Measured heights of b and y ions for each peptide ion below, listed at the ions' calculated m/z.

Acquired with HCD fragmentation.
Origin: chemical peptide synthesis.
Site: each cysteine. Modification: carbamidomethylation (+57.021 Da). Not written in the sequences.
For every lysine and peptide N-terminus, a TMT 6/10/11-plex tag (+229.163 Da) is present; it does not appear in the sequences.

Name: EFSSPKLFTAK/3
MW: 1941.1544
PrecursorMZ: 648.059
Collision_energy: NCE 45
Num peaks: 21
359.213 999 b1
376.276 529 y1
447.313 430 y2
506.281 460 b2
548.361 470 y3
567.832 320 b6^2
583.389 30 y6^2
593.313 509 b3
624.374 120 b7^2
631.915 190 y7^2
675.431 60 y8^2
680.345 529 b4
695.429 460 y4
697.908 80 b8^2
718.948 20 y9^2
783.950 20 b10^2
792.482 40 y10^2
808.513 260 y5
1134.656 30 b6
1247.740 10 b7
1262.824 30 y7

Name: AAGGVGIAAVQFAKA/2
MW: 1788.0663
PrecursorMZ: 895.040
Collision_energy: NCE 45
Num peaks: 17
301.207 699 b1
372.244 340 b2
429.266 280 b3
447.313 280 y2
486.287 749 b4
518.350 180 y3
585.356 410 b5
642.377 999 b6
665.418 130 y4
755.461 390 b7
793.477 70 y5
826.498 430 b8
892.545 40 y6
897.536 260 b9
963.582 40 y7
996.604 60 b10
1124.662 30 b11

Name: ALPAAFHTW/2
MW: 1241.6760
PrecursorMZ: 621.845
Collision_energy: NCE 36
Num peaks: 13
205.097 80 y1
301.207 180 b1
306.145 100 y2
414.291 450 b2
443.204 50 y3
469.276 50 b7^2
511.344 20 b3
519.800 120 b8^2
582.381 340 b4
653.418 999 b5
800.487 989 b6
829.399 20 y7
937.546 20 b7

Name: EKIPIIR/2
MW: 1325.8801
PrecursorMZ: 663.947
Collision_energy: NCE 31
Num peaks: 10
175.119 999 y1
288.203 80 y2
359.213 110 b1
401.287 120 y3
463.807 140 b4^2
484.845 300 y6^2
498.340 280 y4
520.349 639 b5^2
576.891 410 b6^2
611.424 110 y5

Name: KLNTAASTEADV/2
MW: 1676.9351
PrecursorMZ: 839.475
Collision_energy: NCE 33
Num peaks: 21
118.086 50 y1
233.113 150 y2
304.150 50 y3
433.193 20 y4
529.342 699 b6^2
534.241 20 y5
572.858 589 b7^2
587.428 130 b1
621.273 10 y6
623.382 400 b8^2
687.903 999 b9^2
700.512 50 b2
723.422 400 b10^2
780.935 739 b11^2
814.555 60 b3
915.603 50 b4
986.640 100 b5
1057.677 120 b6
1144.709 60 b7
1245.757 20 b8
1374.799 20 b9